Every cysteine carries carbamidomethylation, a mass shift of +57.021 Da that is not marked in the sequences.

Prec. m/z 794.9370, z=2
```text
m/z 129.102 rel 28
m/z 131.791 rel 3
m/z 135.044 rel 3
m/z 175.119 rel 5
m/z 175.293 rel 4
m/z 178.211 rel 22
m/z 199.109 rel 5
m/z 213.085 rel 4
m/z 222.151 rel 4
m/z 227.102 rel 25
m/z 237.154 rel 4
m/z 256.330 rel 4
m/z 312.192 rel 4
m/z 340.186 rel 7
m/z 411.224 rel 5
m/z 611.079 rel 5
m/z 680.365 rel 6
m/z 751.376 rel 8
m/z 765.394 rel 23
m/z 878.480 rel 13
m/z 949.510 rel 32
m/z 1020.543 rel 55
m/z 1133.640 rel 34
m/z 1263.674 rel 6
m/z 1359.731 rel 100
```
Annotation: y1 (175.119) | y6 (765.394) | y7 (878.480) | y8 (949.510) | y9 (1020.543) | y10 (1133.640) | y12 (1359.731) | y12++ (680.365) | internal PE-CO (199.109) | internal PE (227.102) | internal PEI (340.186) | internal PEIA (411.224)
Candidate peptides: {"TKPEIAAIVQAYER": "99%"}
Modified residues: none | Chemical formula: C71H117N19O22 | Mass error: -1.6 ppm | Intensity explained: 76% | Bond coverage: 7 of 13 | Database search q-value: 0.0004 | Measured neutral mass: 1587.859 Da

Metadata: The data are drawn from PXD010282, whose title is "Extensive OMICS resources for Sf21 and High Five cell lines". Species listed for the study: Spodoptera frugiperda and Trichoplusia ni. Sample conditions: strain: High Five; material: cells; extract: tryptic peptides, high pH reversed-phase prefractionated; method: MaxQuant Andromeda peak list, HCD FTMS. The digesting enzyme was trypsin. Charge deconvolution was applied to those fragments whose charge was readable.